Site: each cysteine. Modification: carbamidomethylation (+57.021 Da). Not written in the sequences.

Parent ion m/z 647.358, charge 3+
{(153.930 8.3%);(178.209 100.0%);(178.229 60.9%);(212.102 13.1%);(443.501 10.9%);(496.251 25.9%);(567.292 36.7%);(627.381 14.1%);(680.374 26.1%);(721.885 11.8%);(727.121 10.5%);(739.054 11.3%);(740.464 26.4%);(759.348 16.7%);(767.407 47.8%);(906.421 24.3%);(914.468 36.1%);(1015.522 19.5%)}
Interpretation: K(gg)SLALLGQTFSLASSFR
How sure: high
PTMs: a diglycine remnant of ubiquitin on K1; Formula: C87H142N24O26; Calculated monoisotopic mass: 1939.0527 Da; Intensity explained: 46%; Cleavages seen: 8 of 16; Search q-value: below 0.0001; Species: Homo sapiens; Observed mass: 1939.052 Da
Fragment ions: 496.251 y4, 567.292 y5, 680.374 y6, 767.407 y7, 914.468 y8, 1015.522 y9, 627.381 b5, 740.464 b6

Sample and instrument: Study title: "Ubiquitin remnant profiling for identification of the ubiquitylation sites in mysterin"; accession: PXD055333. Taxon: Homo sapiens. Sample details: strain: HEK293T; material: cells; genotype: mysterin wild type overexpression; extract: K-ε-GG ubiquitin remnant peptide enrichment. Proteolysis was carried out with trypsin. Peptides were fragmented with HCD and the spectra were recorded on Orbitrap Fusion Lumos.